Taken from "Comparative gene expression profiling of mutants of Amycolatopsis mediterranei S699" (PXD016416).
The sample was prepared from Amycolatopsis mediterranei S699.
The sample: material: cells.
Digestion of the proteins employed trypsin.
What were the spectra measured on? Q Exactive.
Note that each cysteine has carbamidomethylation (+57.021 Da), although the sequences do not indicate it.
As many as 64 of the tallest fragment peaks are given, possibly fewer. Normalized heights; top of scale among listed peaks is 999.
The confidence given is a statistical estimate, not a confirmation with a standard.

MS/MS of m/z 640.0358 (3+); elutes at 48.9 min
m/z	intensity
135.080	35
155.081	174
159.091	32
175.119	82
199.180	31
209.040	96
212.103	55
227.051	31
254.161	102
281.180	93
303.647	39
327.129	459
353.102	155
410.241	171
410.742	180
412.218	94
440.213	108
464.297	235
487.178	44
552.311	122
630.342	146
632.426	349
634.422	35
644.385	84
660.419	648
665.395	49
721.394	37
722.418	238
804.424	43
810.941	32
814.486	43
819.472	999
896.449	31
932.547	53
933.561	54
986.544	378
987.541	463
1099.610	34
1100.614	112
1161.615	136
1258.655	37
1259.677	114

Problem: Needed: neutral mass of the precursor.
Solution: It comes to 1917.086 Da, via (m/z − 1.00728) × 3.

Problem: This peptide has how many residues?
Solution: Residue count: 18.

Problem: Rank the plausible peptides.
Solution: PRPLPVPGGDLPGLYTLR
Confidence: near certain, 99%

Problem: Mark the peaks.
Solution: 175.12 [y1], 552.31 [y4], 665.40 [y5], 722.42 [y6], 819.47 [y7], 410.24 [y7^2], 932.55 [y8], 1161.62 [y11], 1258.66 [y12], 254.16 [b2], 464.30 [b4], 281.18 [b5^2], 660.42 [b6], 814.49 [b8], 986.54 [b10], 1099.61 [b11], 632.43 [a6], 155.08 [internal PG], 212.10 [internal PGG], 327.13 [internal PGGD], 440.21 [internal PGGDL], 410.74 [y7^2 isotope], 987.54 [b10 isotope]

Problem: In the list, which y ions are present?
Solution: y1, y4, y5, y6, y7, y8, y11 and y12.

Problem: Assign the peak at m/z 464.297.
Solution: The ion b4 accounts for m/z 464.297: the first 4 residues (PRPL), charge 1+.